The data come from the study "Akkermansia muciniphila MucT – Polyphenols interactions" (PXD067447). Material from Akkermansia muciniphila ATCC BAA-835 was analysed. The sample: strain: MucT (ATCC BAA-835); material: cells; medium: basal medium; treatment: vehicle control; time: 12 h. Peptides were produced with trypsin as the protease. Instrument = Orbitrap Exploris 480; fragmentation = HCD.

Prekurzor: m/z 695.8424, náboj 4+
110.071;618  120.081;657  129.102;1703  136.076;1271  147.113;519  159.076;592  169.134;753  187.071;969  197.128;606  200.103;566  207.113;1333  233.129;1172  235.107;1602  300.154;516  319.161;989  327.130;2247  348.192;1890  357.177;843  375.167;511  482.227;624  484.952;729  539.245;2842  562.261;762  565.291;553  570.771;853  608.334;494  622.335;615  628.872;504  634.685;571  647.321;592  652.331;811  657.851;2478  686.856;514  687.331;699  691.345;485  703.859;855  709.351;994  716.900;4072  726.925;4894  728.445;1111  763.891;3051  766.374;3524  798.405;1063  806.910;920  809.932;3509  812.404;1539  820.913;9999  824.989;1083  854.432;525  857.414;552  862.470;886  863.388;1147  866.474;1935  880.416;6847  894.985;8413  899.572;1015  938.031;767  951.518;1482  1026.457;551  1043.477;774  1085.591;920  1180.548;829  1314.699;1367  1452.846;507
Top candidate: AYLIKQQNHFAPDNPYNGGIGYGDK (prob. 99%)
Theoretical neutral mass: 2779.3354 Da
Matched intensity: 53%
Backbone bonds with an ion: 15 of 24
Protein match: Cycloartenol synthase-like protein (Amuc_0525, B2UNZ3)
Position in protein: 146-170
Protein's organism: Akkermansia muciniphila
Measured neutral mass: 2779.340 Da
Residues the ladder does not order: A1-Y2, I4-F10, P12-D13, G23-D24
Assignments:
- 110.071: immonium H
- 120.081: immonium F
- 129.102: y1-H2O
- 136.076: immonium Y
- 147.113: y1
- 207.113: a2
- 235.107: b2
- 319.161: y3
- 327.130: int. PDN
- 348.192: b3
- 375.167: int. NPY
- 482.227: y4
- 539.245: y5
- 562.261: y11-NH3²⁺
- 570.771: y11²⁺
- 622.335: b10²⁺
- 652.331: y6
- 657.851: b11²⁺
- 691.345: b18³⁺
- 709.351: y7
- 763.891: b13²⁺
- 766.374: y8
- 812.404: b14-NH3²⁺
- 820.913: b14²⁺
- 863.388: y9-NH3
- 880.416: y9
- 1026.457: y10-NH3
- 1043.477: y10
- 1314.699: b11
Probably mixed in: DALGLGEPHIEEVPTQKVR (3+, m/z 696.71): b2 187.071, b3 300.154, b4 357.177, y6 728.445, y9 1085.591